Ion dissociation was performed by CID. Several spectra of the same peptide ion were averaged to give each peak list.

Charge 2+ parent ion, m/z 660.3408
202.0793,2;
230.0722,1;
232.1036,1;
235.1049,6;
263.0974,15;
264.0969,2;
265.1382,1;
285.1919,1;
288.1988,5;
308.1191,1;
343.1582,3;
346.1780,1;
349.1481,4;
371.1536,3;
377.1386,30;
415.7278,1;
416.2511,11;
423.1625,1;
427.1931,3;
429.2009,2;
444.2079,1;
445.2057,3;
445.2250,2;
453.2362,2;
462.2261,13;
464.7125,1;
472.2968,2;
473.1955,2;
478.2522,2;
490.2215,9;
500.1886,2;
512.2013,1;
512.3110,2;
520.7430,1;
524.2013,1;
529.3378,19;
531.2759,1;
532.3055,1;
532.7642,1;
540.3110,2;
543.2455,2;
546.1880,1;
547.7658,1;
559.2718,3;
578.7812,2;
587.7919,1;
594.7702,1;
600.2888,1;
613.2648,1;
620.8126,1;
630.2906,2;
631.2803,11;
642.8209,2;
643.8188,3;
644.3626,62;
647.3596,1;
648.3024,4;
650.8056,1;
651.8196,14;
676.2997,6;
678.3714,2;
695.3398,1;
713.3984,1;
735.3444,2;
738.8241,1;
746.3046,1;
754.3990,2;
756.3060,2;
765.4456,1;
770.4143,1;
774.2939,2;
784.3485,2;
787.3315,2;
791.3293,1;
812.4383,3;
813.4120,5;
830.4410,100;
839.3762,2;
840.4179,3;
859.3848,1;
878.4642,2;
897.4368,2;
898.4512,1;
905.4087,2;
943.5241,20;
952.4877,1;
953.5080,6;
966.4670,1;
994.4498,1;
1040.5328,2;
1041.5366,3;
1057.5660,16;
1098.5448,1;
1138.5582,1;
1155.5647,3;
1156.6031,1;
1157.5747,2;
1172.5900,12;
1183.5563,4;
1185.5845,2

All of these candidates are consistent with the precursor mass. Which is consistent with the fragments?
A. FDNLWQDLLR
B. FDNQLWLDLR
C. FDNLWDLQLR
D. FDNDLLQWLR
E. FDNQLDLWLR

Candidate C: FDNLWDLQLR.

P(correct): 99%
Interpreted peaks: 830.4410 = y6, 644.3626 = y5, 377.1386 = b3, 943.5241 = y7, 529.3378 = y4, 1057.5660 = y8, 263.0974 = b2, 651.8196 = p-NH3^2, 462.2261 = a4, 1172.5900 = y9, 416.2511 = y3, 490.2215 = b4, 235.1049 = a2, 676.2997 = b5, 813.4120 = y6-NH3, 288.1988 = y2, 349.1481 = a3, 648.3024 = a5, 1155.5647 = y9-NH3, 812.4383 = y6-H2O, 343.1582 = internal-DNL, 264.0969 = b2 iso1, 512.3110 = y4-NH3, 1040.5328 = y8-NH3, 774.2939 = b6-NH3, 543.2455 = internal-WDLQ, 473.1955 = b4-NH3, 202.0793 = internal-DN-CO, 230.0722 = internal-DN, 791.3293 = b6, 415.7278 = y6^2